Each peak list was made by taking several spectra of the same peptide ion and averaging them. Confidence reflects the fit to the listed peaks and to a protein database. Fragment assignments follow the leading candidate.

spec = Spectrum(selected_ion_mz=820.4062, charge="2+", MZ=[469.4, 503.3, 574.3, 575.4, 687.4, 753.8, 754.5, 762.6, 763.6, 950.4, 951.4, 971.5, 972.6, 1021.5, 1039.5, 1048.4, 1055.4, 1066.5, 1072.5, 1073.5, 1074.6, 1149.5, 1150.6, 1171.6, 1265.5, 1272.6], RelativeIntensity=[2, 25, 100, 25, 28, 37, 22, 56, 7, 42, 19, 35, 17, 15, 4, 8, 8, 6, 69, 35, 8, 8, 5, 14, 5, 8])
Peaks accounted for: y4+ = 503.3 | y5+ = 574.3 | y5+ isotope = 575.4 | y6+ = 687.4 | y9+ = 971.5 | y9+ isotope = 972.6 | b11-H3PO4+ = 1039.5 | b10-H2O+ = 1048.4 | y10-NH3+ = 1055.4 | b10+ = 1066.5 | y10+ = 1072.5 | y10+ isotope = 1073.5 | y11+ = 1171.6 | b12+ = 1265.5 | y12+ = 1272.6
Interpretation: S[+79.9663]SLTVTGNLIAQNNK [0.55]; or SS[+79.9663]LTVTGNLIAQNNK [0.40]
Same sequence; the site is what is uncertain.

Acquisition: Biological source: Plasmodium falciparum. Fragmentation method: CID. Fragment masses are of low resolution, good to about 0.5 m/z.